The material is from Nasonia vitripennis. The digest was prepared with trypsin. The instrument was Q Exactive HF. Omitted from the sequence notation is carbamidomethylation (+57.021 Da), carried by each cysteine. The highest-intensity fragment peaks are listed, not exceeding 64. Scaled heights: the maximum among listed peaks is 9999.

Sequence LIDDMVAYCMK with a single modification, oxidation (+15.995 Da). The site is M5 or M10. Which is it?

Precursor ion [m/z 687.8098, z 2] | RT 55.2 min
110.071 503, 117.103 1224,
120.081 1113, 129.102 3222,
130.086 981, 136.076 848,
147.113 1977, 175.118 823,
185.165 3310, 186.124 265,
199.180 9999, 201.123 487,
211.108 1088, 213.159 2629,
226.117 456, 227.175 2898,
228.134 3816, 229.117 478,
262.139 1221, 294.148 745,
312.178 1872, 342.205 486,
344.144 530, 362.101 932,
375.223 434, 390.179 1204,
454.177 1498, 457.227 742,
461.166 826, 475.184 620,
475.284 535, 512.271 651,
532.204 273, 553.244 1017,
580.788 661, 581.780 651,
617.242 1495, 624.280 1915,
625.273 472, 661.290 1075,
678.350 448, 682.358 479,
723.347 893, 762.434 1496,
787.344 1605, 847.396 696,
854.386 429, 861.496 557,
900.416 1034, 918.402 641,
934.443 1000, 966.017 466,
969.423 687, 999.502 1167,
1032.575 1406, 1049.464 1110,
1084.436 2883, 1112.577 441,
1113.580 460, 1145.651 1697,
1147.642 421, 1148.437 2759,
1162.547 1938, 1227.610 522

With the modification at M10, the peptide reads LIDDMVAYCM[Oxidation]K. M10, not M5, is consistent with y3 at 454.177, y4 at 617.242 and y6 at 787.344.

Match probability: 0.99
Interpreted peaks:
147.11	y1
294.15	y2
454.18	y3
617.24	y4
787.34	y6
918.40	y7
1148.44	y9
227.18	b2
342.21	b3
457.23	b4
129.10	y1-H2O
130.09	y1-NH3
390.18	y3-CH4SO
553.24	y4-CH4SO
624.28	y5-CH4SO
723.35	y6-CH4SO
854.39	y7-CH4SO
1084.44	y9-CH4SO
199.18	a2
344.14	int(IDD)
362.10	int(DDM)
461.17	int(DDMV)
475.18	int(IDDM)
136.08	imm. Y